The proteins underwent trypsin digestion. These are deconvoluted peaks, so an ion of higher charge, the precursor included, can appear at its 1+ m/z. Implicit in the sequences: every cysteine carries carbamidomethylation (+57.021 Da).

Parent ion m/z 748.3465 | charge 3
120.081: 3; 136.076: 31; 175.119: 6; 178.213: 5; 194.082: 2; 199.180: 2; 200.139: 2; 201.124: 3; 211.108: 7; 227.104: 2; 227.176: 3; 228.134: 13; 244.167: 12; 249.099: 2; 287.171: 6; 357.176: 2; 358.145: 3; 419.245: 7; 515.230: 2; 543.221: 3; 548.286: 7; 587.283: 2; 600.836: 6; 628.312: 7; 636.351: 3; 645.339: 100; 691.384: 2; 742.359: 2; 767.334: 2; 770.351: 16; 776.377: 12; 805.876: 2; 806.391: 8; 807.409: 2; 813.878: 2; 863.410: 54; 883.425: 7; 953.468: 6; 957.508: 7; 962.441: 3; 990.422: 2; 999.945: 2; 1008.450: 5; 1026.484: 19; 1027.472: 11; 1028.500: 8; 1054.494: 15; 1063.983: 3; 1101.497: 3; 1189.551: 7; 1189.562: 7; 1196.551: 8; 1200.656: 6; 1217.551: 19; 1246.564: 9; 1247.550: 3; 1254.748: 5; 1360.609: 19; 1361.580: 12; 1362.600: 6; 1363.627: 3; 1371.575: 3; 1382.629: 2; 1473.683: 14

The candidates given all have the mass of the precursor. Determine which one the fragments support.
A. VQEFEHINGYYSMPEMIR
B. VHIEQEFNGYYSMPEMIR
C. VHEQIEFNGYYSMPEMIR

A (VQEFEHINGYYSMPEMIR).

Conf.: 0.99
Identified fragments: imm(F) 120.081, imm(Y) 136.076, y1 175.119, a2 200.139, b2-NH3 211.108, PE internal 227.104, b2 228.134, b3 357.176, MPE internal 358.145, y3 419.245, EFEH internal 543.221, y4 548.286, y5-NH3 628.312, y5 645.339, b6 770.351, y6 776.377, y13++ 805.876, y7 863.410, b7 883.425, y16-NH3++ 999.945, y16++ 1008.450, y8 1026.484, b9 1054.494, y17-NH3++ 1063.983, y9 1189.551, a10 1189.562, b10 1217.551, y10 1246.564, y11 1360.609, b11-H2O 1362.600, y12 1473.683